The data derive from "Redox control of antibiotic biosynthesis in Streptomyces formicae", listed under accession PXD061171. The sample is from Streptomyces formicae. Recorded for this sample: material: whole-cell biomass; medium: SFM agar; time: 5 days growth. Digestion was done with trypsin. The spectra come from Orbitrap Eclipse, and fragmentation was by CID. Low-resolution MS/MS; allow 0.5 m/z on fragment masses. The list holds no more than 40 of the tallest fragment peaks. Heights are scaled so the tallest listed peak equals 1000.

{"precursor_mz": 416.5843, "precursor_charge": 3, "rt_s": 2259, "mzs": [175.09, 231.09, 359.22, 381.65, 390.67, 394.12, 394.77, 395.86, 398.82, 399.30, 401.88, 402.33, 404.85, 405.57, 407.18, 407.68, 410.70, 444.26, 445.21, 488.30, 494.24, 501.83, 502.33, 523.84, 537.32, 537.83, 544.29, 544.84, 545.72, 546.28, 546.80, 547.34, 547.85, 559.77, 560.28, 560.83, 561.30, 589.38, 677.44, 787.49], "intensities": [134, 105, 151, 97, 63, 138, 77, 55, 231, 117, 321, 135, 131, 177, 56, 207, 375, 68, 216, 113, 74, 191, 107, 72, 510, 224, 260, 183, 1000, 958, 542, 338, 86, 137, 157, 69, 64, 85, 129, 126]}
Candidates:
1. (+304.21)-RPTTELAR [99%]
Modified residues: a TMTpro tag on the N-terminus
Chemical formula: C47[13C]7H95N15[15N]2O16
Calculated mass: 1246.7318 Da
Bonds covered: 6 of 7
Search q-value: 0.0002
Source protein: Putative DNA-binding protein (KY5_1255, A0A291Q431)
Species: Streptomyces formicae
Observed mass: 1246.731 Da
Residues the ladder does not order: P2-T3
Annotated peaks: {"y_1": 175.09, "b_1^2": 231.09, "y_3": 359.22, "y_7^2": 394.12, "precursor-18^3": 410.70, "b_5^2": 445.21, "y_4": 488.30, "b_6^2": 501.83, "b_7^2": 537.32, "y_5": 589.38, "y_7": 787.49}